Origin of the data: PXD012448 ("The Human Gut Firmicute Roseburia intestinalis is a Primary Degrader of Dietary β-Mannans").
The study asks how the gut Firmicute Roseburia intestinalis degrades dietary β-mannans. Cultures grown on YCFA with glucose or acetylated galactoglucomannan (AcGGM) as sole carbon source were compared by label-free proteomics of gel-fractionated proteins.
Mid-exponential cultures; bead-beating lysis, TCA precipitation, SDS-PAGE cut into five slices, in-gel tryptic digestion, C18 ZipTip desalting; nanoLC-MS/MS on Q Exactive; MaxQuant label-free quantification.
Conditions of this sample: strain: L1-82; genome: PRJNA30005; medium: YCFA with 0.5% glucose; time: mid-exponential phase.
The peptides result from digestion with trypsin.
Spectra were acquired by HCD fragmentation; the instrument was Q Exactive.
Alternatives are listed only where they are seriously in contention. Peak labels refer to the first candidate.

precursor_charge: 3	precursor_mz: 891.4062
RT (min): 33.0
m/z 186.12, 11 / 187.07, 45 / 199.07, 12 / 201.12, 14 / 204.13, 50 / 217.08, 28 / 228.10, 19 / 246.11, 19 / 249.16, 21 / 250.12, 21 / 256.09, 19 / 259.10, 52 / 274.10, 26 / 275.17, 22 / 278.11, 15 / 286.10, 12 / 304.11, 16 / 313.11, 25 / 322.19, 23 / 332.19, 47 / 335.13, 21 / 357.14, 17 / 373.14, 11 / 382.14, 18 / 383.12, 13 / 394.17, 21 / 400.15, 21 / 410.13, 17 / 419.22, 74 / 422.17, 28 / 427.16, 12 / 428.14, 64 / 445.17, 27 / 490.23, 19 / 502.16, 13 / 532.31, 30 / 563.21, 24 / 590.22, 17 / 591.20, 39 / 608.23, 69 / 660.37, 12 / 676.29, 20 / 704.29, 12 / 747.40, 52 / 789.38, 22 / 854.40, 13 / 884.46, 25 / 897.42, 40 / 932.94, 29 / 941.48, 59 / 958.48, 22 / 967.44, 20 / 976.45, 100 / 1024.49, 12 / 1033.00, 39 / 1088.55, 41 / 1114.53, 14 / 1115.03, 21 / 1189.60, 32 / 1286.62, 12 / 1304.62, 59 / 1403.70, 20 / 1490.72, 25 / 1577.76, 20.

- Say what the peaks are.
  {"204.13": "y2 +GK", "275.17": "y3 +A", "332.19": "y4 +G", "419.22": "y5 +S", "532.31": "y6 +L", "660.37": "y7 +Q", "747.40": "y8 +S", "884.46": "y9 +H", "941.48": "y10 +G", "1088.55": "y11 +F", "1189.60": "y12 +T", "1304.62": "y13 +D", "1403.70": "y14 +V", "1490.72": "y15 +S", "1577.76": "y16 +S", "789.38": "y16²⁺", "897.42": "y18²⁺ +SE", "932.94": "y19²⁺ +A", "976.45": "y20²⁺ +S", "1033.00": "y21²⁺ +I", "1114.53": "y22²⁺ +Y", "187.07": "b2 +DA", "274.10": "b3 +S", "445.17": "b5 +GN", "608.23": "b6 +Y", "186.12": "y2-H2O", "1286.62": "y13-H2O", "967.44": "y20-H2O²⁺", "256.09": "b3-H2O", "313.11": "b4-H2O", "427.16": "b5-H2O", "428.14": "b5-NH3", "590.22": "b6-H2O", "591.20": "b6-NH3", "704.29": "b7-NH3", "246.11": "a3", "199.07": "int(SE-H2O)", "201.12": "int(IS)", "217.08": "int(SE)", "250.12": "int(NY-CO)", "259.10": "int(SGN)", "278.11": "int(NY)", "286.10": "int(SES-H2O)", "304.11": "int(SES)", "335.13": "int(GNY)", "422.17": "int(SGNY)", "1115.03": "y22²⁺ isotope"}

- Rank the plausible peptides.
  DASGNYISASESSVDTFGHSQLSGAGK (confidence 0.99)

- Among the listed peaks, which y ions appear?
  y2, y3, y4, y5, y6, y7, y8, y9, y10, y11, y12, y13, y14, y15, y16, y18, y19, y20, y21 and y22.

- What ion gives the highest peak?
  m/z 976.45 is due to y20²⁺, that is, the last 20 residues (SASESSVDTFGHSQLSGAGK), charge 2+.

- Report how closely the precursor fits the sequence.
  Error in ppm: -1.1 (calculated m/z 891.4072).

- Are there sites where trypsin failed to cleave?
  Zero.